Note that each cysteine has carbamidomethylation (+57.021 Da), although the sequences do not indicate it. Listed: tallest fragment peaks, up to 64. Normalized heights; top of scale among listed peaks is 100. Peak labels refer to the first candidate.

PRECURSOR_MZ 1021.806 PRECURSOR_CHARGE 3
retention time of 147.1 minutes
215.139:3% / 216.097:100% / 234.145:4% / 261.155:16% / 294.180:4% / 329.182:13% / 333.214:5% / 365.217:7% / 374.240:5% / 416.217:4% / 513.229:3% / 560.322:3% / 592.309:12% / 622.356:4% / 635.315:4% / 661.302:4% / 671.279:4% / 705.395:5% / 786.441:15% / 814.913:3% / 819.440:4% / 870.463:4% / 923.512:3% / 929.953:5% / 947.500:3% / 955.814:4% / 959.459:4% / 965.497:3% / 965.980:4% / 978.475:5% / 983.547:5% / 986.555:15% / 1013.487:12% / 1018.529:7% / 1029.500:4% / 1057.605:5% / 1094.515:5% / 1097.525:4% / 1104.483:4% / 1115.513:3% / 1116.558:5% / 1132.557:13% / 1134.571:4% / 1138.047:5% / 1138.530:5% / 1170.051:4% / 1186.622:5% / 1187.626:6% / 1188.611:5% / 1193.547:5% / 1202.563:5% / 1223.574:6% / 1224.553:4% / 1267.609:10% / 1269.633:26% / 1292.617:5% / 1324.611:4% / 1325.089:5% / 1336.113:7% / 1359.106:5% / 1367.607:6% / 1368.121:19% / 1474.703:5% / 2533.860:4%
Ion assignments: 333.214 (y3 +SVK) | 592.309 (y5 +MQ) | 705.395 (y6 +L) | 819.440 (y7 +N) | 947.500 (y8 +Q) | 1018.529 (y9 +A) | 1132.557 (y10 +N) | 1269.633 (y11 +H) | 635.315 (y11(2+)) | 814.913 (y14(2+) +M[Oxidation]LV) | 929.953 (y16(2+) +TE) | 965.497 (y17(2+) +A) | 1094.515 (y19(2+) +EQ[Deamidated]) | 1138.047 (y20(2+) +S) | 1202.563 (y21(2+) +E) | 1324.611 (y23(2+) +DE) | 1368.121 (y24(2+) +S) | 216.097 (b2 +TN) | 329.182 (b3 +I) | 416.217 (b4 +S) | 1193.547 (y21-H2O(2+)) | 1336.113 (y24-CH4SO(2+)) | 1359.106 (y24-H2O(2+)) | 513.229 (b5-H2O)
Peptide matches:
1. TNISDEESEQ[Deamidated]ATEM[Oxidation]LVHNAQNLMQSVK (60%)
2. TNISDEESEQATEM[Oxidation]LVHNAQNLMQSVK with an M+1 precursor (25%)
Either deamidation, or the instrument picked a heavier isotope.
Protein: Vinculin (Vcl, Q64727); Species: Mus musculus; Neutral mass: 3062.396 Da

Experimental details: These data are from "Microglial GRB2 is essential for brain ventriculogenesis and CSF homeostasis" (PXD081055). This sample is of Mus musculus origin. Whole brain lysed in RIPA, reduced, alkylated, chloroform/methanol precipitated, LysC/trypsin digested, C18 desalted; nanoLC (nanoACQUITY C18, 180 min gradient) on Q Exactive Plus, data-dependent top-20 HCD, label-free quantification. Recorded for this sample: material: whole brain; genotype: microglia-specific Grb2 knockout (Cx3cr1-Cre Grb2 fl/fl); health: hydrocephalus. Protease: trypsin. The measurements used Q Exactive Plus as the mass spectrometer and HCD for fragmentation.